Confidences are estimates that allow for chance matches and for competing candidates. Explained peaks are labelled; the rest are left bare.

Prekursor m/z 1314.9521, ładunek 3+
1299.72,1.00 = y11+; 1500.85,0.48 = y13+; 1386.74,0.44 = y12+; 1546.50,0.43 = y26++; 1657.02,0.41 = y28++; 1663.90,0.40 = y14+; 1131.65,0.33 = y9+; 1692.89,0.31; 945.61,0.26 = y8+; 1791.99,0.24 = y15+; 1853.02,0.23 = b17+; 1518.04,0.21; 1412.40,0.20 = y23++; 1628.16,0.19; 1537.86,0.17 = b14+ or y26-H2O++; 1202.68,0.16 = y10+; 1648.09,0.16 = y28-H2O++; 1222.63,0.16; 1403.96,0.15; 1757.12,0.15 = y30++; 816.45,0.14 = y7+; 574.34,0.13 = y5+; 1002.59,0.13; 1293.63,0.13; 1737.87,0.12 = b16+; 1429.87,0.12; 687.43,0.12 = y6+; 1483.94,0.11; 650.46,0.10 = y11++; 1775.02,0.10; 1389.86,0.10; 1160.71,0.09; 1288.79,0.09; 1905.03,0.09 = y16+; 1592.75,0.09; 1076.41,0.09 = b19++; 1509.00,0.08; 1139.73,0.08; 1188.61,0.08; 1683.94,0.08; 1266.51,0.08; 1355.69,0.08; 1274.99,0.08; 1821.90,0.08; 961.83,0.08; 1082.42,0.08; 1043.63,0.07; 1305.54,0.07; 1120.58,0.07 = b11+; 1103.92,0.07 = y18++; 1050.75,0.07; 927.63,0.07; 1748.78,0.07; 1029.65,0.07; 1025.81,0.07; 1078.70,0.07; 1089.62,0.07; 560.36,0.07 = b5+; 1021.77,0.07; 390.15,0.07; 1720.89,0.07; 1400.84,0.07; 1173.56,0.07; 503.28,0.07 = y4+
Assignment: AVMEEAGYGPDNRFSLDWLQYNSPAWEEIANTLR - 0.99
Mods: none
Chemical formula: C176H256N46O56S
Calculated mass: 3941.8319 Da
Intensity explained: 62%
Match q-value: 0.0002

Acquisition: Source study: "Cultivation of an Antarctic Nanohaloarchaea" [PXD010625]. Recorded for this sample: run type: fraction series; organism: Candidatus Nanohaloarchaeum antarcticus with Halorubrum lacusprofundi (enrichment co-culture); material: cells (whole cell protein extract); extract: SDS-PAGE gel slice, in-gel trypsin digest; fraction: gel slice 52-95 kDa. Proteolytic enzyme: trypsin. Measured on Orbitrap Fusion Lumos. Low-resolution MS/MS; allow 0.5 m/z on fragment masses.